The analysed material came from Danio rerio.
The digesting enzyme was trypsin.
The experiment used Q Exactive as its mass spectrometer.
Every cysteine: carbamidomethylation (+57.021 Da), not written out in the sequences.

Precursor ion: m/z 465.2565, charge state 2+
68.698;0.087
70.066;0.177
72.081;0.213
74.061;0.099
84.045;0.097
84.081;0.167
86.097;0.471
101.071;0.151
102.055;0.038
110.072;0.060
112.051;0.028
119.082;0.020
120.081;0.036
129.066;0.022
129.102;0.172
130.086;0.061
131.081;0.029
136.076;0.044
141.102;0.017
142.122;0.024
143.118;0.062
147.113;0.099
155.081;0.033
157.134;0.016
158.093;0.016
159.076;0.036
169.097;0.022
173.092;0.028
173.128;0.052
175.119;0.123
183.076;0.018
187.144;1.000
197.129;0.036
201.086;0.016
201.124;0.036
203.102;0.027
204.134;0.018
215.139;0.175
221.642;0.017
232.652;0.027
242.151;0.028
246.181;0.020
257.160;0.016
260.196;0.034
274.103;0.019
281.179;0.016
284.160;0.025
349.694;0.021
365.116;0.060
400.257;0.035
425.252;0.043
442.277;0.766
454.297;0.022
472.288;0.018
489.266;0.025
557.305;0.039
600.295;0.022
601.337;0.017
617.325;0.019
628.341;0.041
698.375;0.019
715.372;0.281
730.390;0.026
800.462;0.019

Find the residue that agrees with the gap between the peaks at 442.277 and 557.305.
Subtraction gives 115.028, which matches the residue mass of aspartate (D) (115.027).

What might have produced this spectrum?
TLSADPAVR (high)

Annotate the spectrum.
a2 (187.14); y4 (442.28); imm. L/I (86.10); y7 (715.37); imm. V (72.08); imm. P (70.07); b2 (215.14); y1 (175.12); a1 (74.06); internal LS-CO (173.13); y4-NH3 (425.25); y6 (628.34); y5 (557.31); internal SA (159.08); internal LS (201.12); b2-H2O (197.13); internal SA-CO (131.08); b3-H2O (284.16); internal PA (169.10); internal SAD (274.10); internal PA-CO (141.10); y4^2+ (221.64); y1-NH3 (158.09); y2-NH3 (257.16)

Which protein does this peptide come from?
Exportin-2 (cse1l, Q7SZC2), residues 18 to 26.

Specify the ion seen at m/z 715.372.
The ion observed at m/z 715.372 is y7. It represents the last 7 residues (SADPAVR), charge 1+.

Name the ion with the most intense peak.
m/z 187.144 = a2; the first 2 residues (TL), charge 1+, minus CO.